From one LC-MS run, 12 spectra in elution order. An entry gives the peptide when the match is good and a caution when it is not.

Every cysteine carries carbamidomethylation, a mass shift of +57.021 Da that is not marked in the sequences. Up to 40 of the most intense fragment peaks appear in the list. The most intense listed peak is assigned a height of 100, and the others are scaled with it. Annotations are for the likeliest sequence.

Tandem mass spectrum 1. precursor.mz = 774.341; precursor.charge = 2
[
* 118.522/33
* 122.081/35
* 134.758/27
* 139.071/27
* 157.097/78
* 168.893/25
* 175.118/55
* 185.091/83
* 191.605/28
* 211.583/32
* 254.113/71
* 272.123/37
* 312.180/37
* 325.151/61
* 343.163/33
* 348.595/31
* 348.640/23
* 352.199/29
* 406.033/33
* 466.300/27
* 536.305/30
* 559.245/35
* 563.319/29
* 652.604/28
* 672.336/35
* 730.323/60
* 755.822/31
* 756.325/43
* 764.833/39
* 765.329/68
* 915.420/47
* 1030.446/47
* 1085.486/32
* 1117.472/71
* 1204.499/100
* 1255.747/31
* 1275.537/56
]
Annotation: 1204.50 y11, 185.09 b2, 157.10 a2, 254.11 b3-H2O, 1117.47 y10, 765.33 prec-NH3²⁺, 325.15 b4-H2O, 730.32 y14²⁺, 1275.54 y12, 175.12 y1, 1030.45 y9, 915.42 y8, 764.83 prec-H2O²⁺, 312.18 y2, 272.12 b3, 559.25 y10²⁺, 672.34 y6, 343.16 b4
Proposed sequence: SPSASSDNESSSVHR picked at isotope +1, confident

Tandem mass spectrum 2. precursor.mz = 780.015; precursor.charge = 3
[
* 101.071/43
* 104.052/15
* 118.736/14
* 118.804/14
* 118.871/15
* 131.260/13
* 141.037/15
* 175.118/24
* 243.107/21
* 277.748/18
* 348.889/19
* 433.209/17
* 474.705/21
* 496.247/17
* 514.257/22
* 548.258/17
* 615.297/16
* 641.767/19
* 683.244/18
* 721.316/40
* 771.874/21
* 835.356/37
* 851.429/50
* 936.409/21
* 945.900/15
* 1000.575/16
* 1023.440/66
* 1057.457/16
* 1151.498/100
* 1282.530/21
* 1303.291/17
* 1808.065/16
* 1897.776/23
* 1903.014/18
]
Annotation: 1151.50 y12, 1023.44 y10, 101.07 a1, 721.32 y7, 835.36 y8, 175.12 y1, 514.26 b4, 1282.53 y13, 936.41 y9, 243.11 NQ internal, 641.77 y13²⁺, 496.25 b4-H2O, 433.21 y4, 104.05 imm(M)
Proposed sequence: QKQEPMANQMGASTNSSNNSGR picked at isotope +1, probable

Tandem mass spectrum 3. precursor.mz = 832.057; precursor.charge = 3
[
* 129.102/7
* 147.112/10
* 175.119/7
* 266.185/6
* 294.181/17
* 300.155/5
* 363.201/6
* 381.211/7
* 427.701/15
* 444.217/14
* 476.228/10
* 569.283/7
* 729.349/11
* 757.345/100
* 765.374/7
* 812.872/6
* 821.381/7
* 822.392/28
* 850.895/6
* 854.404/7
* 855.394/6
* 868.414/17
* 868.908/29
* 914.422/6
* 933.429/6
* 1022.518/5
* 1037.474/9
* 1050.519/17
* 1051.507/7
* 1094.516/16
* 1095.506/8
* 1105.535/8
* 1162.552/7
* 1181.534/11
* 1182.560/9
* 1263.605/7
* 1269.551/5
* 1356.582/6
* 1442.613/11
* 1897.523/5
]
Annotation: 757.35 b7, 868.91 y18²⁺ M+1, 822.39 y8, 294.18 y2, 868.41 y18²⁺, 1050.52 b10, 1094.52 y11, 427.70 b8²⁺, 444.22 b4, 729.35 a7, 1181.53 y12, 1442.61 y15, 147.11 y1, 476.23 b9²⁺, 1037.47 y10, 569.28 b11²⁺, 1051.51 y22-H2O²⁺, 381.21 PPVS internal, 854.40 b8, 765.37 y7, 129.10 y1-H2O, 933.43 b9-H2O, 855.39 b18-H2O²⁺, 1022.52 a10, 300.16 DLA internal
Proposed sequence: RSEAPSEPPVSSSSGSQGGDDLAFK picked at isotope +2, confident

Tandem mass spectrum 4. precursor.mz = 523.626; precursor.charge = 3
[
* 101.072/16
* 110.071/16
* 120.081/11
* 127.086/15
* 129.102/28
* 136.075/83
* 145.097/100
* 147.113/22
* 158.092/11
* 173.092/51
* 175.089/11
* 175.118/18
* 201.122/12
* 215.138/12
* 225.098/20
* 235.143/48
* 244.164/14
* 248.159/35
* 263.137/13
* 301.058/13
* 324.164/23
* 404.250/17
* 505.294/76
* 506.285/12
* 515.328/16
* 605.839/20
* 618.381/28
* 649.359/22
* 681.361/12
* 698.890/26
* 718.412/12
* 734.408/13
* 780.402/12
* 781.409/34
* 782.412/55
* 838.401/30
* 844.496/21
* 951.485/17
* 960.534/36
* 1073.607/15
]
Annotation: 145.10 a2, 505.29 y5, 173.09 b2, 960.53 y9, 248.16 y2, 838.40 b8, 618.38 y6, 129.10 y1-H2O, 698.89 y13²⁺, 324.16 VSH internal, 649.36 y12²⁺, 147.11 y1, 605.84 y11²⁺, 225.10 SH internal, 404.25 y4, 951.49 b9, 110.07 imm(H), 1073.61 y10, 244.16 a3, 734.41 y14²⁺, 215.14 IT internal, 201.12 VT internal
Proposed sequence: TAVSHIN[+0.9840]NLITGVTK, possible; or TAVSHINN[+0.9840]LITGVTK, possible

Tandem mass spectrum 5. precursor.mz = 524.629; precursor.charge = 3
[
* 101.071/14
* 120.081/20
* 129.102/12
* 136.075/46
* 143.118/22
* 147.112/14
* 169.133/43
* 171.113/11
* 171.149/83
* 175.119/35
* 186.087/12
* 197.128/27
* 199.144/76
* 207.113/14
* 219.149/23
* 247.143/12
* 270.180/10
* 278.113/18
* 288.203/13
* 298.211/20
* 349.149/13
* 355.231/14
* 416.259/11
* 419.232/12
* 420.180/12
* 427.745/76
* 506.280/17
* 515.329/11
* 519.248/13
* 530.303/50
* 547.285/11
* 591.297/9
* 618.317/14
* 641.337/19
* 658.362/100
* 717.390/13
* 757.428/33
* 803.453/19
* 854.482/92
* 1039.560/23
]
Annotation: 658.36 y5, 854.48 y7, 171.15 a2, 427.75 y7²⁺, 199.14 b2, 530.30 y4, 136.08 imm(Y), 169.13 PV-CO internal, 175.12 y1, 757.43 y6, 197.13 PV internal, 1039.56 y10, 143.12 VA-CO internal, 298.21 b3, 641.34 y5-NH3, 278.11 YGG internal, 101.07 imm(Q), 288.20 y2, 717.39 b8, 349.15 AYGG internal, 186.09 GGA internal, 419.23 y7-NH3²⁺, 171.11 VA internal, 416.26 y3, 270.18 VVA internal
Proposed sequence: VVVAYGGAPVQNQLR picked at isotope +1, confident

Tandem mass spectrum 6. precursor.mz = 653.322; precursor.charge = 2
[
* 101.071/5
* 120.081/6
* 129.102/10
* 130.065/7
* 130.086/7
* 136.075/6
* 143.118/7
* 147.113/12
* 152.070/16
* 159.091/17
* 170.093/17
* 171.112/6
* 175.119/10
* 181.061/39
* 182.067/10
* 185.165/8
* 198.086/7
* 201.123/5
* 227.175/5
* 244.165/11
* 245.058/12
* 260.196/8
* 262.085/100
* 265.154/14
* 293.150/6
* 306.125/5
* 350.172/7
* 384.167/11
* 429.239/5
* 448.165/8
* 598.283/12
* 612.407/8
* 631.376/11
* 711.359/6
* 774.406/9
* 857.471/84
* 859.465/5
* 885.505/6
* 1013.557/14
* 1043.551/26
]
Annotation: 262.09 b2, 857.47 y8, 1043.55 y9, 159.09 imm(W), 147.11 y1, 245.06 b2-NH3, 598.28 PESGNI internal, 631.38 y6, 384.17 b3-CH4SO, 129.10 y1-H2O, 260.20 y2, 448.17 b3, 130.09 y1-NH3, 198.09 b2-CH4SO, 227.18 IL internal, 429.24 y8²⁺
Proposed sequence: NM[+15.9949]WPESGNILK picked at isotope +1, confident

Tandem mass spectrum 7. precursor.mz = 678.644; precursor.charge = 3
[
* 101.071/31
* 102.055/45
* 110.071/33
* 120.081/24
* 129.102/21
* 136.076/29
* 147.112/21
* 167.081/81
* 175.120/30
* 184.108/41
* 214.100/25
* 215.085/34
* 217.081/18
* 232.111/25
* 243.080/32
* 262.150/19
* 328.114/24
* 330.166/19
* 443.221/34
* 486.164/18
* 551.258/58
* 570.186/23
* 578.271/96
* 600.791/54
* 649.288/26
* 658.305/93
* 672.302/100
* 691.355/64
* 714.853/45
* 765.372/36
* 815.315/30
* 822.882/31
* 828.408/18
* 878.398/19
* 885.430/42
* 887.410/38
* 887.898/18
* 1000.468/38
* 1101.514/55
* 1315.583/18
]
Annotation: 672.30 prec-H2O³⁺, 578.27 y5, 658.31 y12²⁺, 691.36 y6, 551.26 y10²⁺, 1101.51 y10, 600.79 y11²⁺, 102.06 imm(E), 714.85 y13²⁺, 885.43 y8, 1000.47 y9, 887.41 y16²⁺, 765.37 y14²⁺, 443.22 y8²⁺, 110.07 imm(H), 243.08 b2-NH3, 822.88 y15²⁺, 101.07 a1, 815.32 b7-H2O, 175.12 y1, 232.11 a2, 330.17 DTL internal, 878.40 y16-H2O²⁺, 217.08 DT internal, 828.41 y7, 1315.58 y12, 486.16 b4-H2O
Proposed sequence: QMEDTLDVTDGHITNMGR picked at isotope +1, confident

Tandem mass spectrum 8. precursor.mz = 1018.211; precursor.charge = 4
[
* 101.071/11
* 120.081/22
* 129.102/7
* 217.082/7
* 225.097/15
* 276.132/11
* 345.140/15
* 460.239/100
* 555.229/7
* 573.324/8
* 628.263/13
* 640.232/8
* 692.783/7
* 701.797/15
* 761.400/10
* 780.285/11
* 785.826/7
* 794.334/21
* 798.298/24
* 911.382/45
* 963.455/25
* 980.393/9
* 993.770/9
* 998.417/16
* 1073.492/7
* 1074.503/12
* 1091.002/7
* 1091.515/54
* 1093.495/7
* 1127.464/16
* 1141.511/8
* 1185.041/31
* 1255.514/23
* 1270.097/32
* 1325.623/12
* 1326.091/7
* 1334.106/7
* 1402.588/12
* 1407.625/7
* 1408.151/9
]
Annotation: 460.24 y4, 1091.52 y10, 911.38 b9, 1270.10 y24²⁺, 1185.04 y22²⁺, 963.46 y9, 798.30 b8, 1255.51 b12, 120.08 imm(F), 794.33 b15²⁺, 998.42 b10, 1127.46 b11, 701.80 b13²⁺, 345.14 SEQ internal, 225.10 b2, 628.26 b12²⁺, 1402.59 b13, 1074.50 y10-NH3, 1325.62 y25-NH3²⁺, 276.13 QF internal, 780.29 b8-H2O, 101.07 imm(Q), 761.40 y7, 980.39 b10-H2O, 1141.51 y21²⁺, 573.32 y5, 640.23 b6, 692.78 b13-H2O²⁺, 1091.00 y20²⁺, 217.08 SE internal, 555.23 b11-H2O²⁺, 1073.49 y10-H2O, 785.83 b15-NH3²⁺, 129.10 y1-H2O, 1334.11 y25²⁺
Proposed sequence: SHGQDDSALSEQFQGLSTSDKPSSQM[+15.9949]NVQSDSTLPSEK picked at isotope +1, probable

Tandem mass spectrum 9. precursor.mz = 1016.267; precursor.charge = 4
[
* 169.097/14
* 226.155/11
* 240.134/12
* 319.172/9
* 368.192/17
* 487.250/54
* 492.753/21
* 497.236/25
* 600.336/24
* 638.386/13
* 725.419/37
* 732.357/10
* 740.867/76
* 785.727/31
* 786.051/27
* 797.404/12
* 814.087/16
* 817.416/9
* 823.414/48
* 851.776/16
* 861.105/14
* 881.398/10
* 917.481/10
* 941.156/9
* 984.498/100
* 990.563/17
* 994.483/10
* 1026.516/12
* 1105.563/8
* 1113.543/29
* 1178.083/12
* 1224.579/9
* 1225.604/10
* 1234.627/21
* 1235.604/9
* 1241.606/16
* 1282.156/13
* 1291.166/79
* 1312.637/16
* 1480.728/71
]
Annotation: 984.50 y9, 1291.17 b24²⁺, 740.87 y14²⁺, 1480.73 y14, 487.25 y4, 823.41 b23³⁺, 725.42 b7, 785.73 b22³⁺, 1113.54 y10, 497.24 PAAQE internal, 600.34 y5, 492.75 y9²⁺, 1234.63 b23²⁺, 368.19 PAAQ internal, 990.56 b10, 1312.64 y12, 1241.61 y11, 169.10 b3-H2O²⁺, 861.11 b24³⁺, 1282.16 b24-H2O²⁺, 638.39 b6, 240.13 APA internal, 1178.08 b22²⁺, 797.40 y15²⁺, 1026.52 b29³⁺, 226.16 b2, 732.36 y14-NH3²⁺, 1225.60 b23-H2O²⁺, 1224.58 y11-NH3
Proposed sequence: KPEVIASPPAPAEQHDEKDTVDILPAAQEPTADLPQDK picked at isotope +1, probable

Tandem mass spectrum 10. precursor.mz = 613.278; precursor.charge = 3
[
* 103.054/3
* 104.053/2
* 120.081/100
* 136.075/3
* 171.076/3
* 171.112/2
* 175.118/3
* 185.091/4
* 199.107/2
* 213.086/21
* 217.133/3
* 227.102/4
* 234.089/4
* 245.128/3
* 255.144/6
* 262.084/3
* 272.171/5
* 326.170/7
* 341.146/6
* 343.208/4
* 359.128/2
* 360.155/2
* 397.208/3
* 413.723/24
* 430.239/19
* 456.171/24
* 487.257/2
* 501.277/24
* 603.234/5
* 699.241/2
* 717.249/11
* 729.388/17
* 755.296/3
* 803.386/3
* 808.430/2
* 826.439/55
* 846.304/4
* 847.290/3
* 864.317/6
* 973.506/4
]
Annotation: 120.08 imm(F), 826.44 y8, 413.72 y8²⁺, 456.17 PEND internal, 501.28 y5, 213.09 PD internal, 430.24 y4, 729.39 y7, 717.25 b6, 326.17 PDL internal, 255.14 y2-NH3, 864.32 b7, 341.15 PEN internal, 272.17 y2, 343.21 y3, 973.51 y9, 227.10 PE internal, 185.09 PD-CO internal, 234.09 a2, 846.30 b7-H2O, 245.13 FP internal, 847.29 b7-NH3, 262.08 b2, 175.12 y1, 217.13 FP-CO internal, 397.21 PDLA internal, 360.16 FPD internal, 808.43 y8-H2O, 199.11 TP internal, 699.24 b6-H2O, 171.11 TP-CO internal, 487.26 y9²⁺
Proposed sequence: CTPENDFFPDLASAPR picked at isotope +1, confident

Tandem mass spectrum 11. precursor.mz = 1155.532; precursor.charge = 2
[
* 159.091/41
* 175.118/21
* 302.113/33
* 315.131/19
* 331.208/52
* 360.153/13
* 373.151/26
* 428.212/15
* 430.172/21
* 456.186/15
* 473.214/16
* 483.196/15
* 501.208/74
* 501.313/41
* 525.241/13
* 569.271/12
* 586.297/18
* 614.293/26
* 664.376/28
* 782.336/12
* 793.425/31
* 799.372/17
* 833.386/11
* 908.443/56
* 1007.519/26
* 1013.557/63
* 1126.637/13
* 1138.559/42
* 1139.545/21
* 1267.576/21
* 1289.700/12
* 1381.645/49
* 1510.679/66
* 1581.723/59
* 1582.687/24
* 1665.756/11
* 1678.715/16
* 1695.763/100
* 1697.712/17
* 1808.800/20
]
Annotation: 1695.76 y15, 501.21 b5, 1510.68 y13, 1581.72 y14, 908.44 y8, 331.21 y3, 1381.65 y12, 1138.56 y10, 159.09 imm(W), 501.31 y5, 302.11 WD internal, 793.43 y7, 664.38 y6, 373.15 AWD internal, 614.29 b6, 1007.52 y9, 430.17 b4, 175.12 y1, 315.13 NAE internal, 586.30 a6, 799.37 b8, 473.21 a5, 483.20 b5-H2O, 428.21 INAE internal, 782.34 b8-NH3
Proposed sequence: GAWDAINAENEMVDEYGIGVR picked at isotope +1, confident

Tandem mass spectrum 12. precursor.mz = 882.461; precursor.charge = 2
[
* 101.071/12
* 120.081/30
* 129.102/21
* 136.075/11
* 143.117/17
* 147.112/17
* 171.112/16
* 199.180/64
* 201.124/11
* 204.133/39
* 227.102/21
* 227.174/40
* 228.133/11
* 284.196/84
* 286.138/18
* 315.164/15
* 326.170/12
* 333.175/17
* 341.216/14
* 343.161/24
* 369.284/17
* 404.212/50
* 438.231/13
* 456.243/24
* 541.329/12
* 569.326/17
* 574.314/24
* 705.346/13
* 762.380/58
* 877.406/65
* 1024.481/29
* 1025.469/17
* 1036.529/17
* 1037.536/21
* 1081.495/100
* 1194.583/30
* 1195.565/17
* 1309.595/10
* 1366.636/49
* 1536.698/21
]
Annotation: 1081.50 y11, 284.20 b3, 877.41 y9, 199.18 a2, 762.38 y8, 404.21 y4, 1366.64 y14, 227.17 b2, 204.13 y2, 120.08 imm(F), 1194.58 y12, 1024.48 y10, 574.31 y6, 343.16 GLGD internal, 129.10 y1-H2O, 286.14 LGD internal, 143.12 LG-CO internal, 333.18 y3, 569.33 b6, 147.11 y1, 171.11 LG internal, 315.16 y3-H2O, 341.22 LGLG internal, 541.33 a6, 228.13 GLG internal, 1309.60 y13
Proposed sequence: ILGLGDLGFN[+0.9840]GMGIAEGK picked at isotope +1, probable

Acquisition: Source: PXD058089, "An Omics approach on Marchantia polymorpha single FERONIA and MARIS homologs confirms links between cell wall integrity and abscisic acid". The sample comes from Marchantia polymorpha. Thalli with rhizoids ground, urea/DTT extraction, chloroform-methanol precipitation, trypsin digest; pooled library SCX StageTip fractionation; EASY-nLC 1200 C18 nanoLC, Q Exactive Plus, data-dependent Top15 HCD. Sample details: run type: fraction series; material: thallus with rhizoids; pooled conditions: Tak-1, Tak-2, Mpfer-1, Mpmri-1; extract: strong cation exchange fractionation; fraction: SCX fraction 6. Digestion protease: trypsin. The peptide ions were fragmented by HCD; the mass spectrometer was Q Exactive Plus.